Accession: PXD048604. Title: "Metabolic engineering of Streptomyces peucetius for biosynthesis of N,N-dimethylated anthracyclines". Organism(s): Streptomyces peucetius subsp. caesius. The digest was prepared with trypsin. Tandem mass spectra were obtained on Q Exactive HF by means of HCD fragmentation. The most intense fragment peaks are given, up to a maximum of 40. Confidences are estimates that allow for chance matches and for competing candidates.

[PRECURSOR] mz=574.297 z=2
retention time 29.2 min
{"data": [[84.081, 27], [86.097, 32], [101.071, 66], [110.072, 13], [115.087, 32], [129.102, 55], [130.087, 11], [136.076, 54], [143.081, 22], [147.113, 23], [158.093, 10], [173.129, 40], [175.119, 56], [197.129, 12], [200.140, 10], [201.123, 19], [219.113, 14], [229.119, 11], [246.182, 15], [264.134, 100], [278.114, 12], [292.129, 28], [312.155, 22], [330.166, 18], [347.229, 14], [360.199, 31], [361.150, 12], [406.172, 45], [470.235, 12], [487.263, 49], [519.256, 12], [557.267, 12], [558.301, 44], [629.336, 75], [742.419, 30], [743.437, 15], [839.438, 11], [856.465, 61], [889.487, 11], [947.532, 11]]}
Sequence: [Carbamidomethyl]-AYNLAAPASGR
Chance of being right: 70%
Fragment assignments: 175.119: y1; 487.263: y5; 558.301: y6; 629.336: y7; 742.419: y8; 856.465: y9; 292.129: b2; 406.172: b3; 519.256: b4; 158.093: y1-NH3; 470.235: y5-NH3; 839.438: y9-NH3; 101.071: a1; 264.134: a2; 115.087: AA-CO internal; 143.081: AA internal; 278.114: YN internal; 86.097: immonium L/I; 136.076: immonium Y